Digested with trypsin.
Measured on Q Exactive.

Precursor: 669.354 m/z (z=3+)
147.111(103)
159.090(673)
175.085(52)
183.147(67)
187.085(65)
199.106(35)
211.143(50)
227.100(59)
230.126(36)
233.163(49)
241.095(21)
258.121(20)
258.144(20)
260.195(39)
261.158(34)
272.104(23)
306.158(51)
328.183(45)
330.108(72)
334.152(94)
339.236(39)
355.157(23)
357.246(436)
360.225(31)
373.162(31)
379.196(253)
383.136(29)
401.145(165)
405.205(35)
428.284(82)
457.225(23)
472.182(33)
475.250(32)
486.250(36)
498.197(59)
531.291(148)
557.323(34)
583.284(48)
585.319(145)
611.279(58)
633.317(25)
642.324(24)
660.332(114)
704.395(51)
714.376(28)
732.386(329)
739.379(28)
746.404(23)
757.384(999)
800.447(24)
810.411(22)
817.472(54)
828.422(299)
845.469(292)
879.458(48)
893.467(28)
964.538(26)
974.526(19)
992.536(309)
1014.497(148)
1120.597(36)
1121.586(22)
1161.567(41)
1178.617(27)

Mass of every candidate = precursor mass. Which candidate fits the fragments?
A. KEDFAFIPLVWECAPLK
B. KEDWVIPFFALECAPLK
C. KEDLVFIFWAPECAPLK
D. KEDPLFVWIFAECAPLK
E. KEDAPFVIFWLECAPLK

C; KEDLVFIFWAPECAPLK. A count of matched b and y ions gives 7 for A, 7 for B, 18 for C, 7 for D and 7 for E.

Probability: 0.99
Peak labels: 757.384: y7; 159.090: immonium W; 357.246: y3; 732.386: b6; 992.536: b8; 828.422: y8; 845.469: b7; 379.196: y7²⁺; 401.145: internal-APEC; 531.291: y5; 1014.497: y9; 585.319: b5; 660.332: y6; 147.111: y1; 334.152: internal-FW; 428.284: y4; 330.108: internal-PEC; 183.147: internal-PL-CO; 227.100: internal-PE; 498.197: internal-PECAP; 611.279: internal-PECAPL; 817.472: a7; 704.395: a6; 306.158: internal-FW-CO; 211.143: internal-PL; 233.163: internal-FI-CO; 328.183: internal-DLV; 1161.567: y10; 339.236: y3-H2O; 260.195: y2; 486.250: b4; 230.126: internal-WA-CO; 199.106: internal-PE-CO; 557.323: a5; 261.158: internal-FI; 475.250: internal-DLVF; 360.225: internal-LVF; 739.379: y7-H2O; 714.376: b6-H2O; 1178.617: b9; 964.538: a8; 642.324: y6-H2O; 355.157: b3-H2O; 457.225: internal-EDLV; 272.104: internal-CAP; 810.411: y8-H2O; 258.144: b2; 258.121: internal-WA; 974.526: b8-H2O